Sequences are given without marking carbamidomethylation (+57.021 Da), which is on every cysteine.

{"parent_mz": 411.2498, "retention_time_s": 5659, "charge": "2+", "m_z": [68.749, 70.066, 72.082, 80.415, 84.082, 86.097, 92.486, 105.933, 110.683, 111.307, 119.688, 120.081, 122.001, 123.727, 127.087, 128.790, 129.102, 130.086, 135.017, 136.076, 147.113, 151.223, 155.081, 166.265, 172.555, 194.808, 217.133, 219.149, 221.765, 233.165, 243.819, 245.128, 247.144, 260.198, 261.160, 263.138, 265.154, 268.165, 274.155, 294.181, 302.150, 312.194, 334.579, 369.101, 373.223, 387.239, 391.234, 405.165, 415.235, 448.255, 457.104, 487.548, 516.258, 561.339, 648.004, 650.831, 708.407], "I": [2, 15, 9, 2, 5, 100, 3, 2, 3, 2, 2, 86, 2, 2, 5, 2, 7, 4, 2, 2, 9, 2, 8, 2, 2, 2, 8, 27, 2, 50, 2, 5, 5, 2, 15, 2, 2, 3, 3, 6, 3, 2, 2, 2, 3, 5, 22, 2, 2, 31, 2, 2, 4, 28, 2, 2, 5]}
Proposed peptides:
1) LFLGPFK (confident)
PTMs: none | Mass error: +0.4 ppm | Residues the ladder does not order: none
Ions assigned: 70.07 (immonium P), 84.08 (immonium K-NH3), 86.10 (immonium L/I), 120.08 (immonium F), 127.09 (internal GP-CO), 129.10 (y1-H2O), 130.09 (y1-NH3), 147.11 (y1), 155.08 (internal GP), 217.13 (internal PF-CO), 233.17 (a2), 245.13 (internal PF), 261.16 (b2), 268.17 (internal LGP), 294.18 (y2), 302.15 (internal GPF), 373.22 (y3-H2O), 391.23 (y3), 415.24 (internal FLGP), 448.26 (y4), 561.34 (y5), 708.41 (y6)

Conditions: The sample was prepared from Dicentrarchus labrax. Sample details: material: liver; time: 85 days of feeding. Enzyme used for proteolysis: trypsin. Acquisition was done on Q Exactive.